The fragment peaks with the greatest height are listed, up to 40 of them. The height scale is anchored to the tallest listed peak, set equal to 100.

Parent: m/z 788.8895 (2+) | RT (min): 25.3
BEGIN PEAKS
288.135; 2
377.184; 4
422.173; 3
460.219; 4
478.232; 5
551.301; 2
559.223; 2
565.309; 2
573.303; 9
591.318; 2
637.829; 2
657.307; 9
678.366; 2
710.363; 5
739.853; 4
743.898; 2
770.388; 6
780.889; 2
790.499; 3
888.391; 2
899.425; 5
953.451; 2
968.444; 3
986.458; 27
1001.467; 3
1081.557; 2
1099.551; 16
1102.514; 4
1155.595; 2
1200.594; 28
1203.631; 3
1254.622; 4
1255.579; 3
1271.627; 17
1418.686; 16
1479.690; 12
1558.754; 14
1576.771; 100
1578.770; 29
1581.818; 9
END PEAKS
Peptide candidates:
1. [Carbamidomethyl]-MLSPANSLDIAMEK | unlikely, 35%
Neutral mass: 1575.764 Da
Annotation: 478.23 = y4; 591.32 = y5; 986.46 = b9; 1099.55 = b10; 460.22 = y4-H2O; 573.30 = y5-H2O; 968.44 = b9-H2O; 1576.77 = precursor

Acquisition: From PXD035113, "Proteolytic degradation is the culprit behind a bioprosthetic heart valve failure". Organism of origin: Homo sapiens. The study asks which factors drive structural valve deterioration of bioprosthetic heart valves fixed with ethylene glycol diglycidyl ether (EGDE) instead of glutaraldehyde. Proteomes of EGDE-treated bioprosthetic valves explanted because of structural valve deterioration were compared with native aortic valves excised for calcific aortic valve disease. Proteolysis was carried out with trypsin. Which instrument? maXis.